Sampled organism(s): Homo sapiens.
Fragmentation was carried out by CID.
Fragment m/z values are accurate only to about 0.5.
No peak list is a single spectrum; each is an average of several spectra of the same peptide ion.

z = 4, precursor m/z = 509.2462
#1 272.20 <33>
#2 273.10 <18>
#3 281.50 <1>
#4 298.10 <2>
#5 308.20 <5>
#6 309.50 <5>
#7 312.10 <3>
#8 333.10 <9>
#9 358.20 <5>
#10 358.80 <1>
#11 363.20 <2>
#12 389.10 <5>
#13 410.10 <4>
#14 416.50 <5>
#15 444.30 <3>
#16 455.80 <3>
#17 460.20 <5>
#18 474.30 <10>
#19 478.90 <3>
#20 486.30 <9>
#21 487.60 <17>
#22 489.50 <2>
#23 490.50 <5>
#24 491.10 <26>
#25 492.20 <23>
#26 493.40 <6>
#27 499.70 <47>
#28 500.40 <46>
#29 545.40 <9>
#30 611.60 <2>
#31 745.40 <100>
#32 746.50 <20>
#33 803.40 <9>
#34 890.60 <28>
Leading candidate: DSDDVPM[Oxidation]VLVGNKCDLAAR (strong)
Modifications: oxidation on M7 | Chemical formula: C83H140N24O31S2 | Bond coverage: 4 of 18 | Protein match: GTPase HRas (HRAS, P01112) | Taxon: Homo sapiens
Peak annotations: y9++ at 474.30, y5+ at 545.40, y17+++ at 611.60, b14++ at 745.40, y8+ at 890.60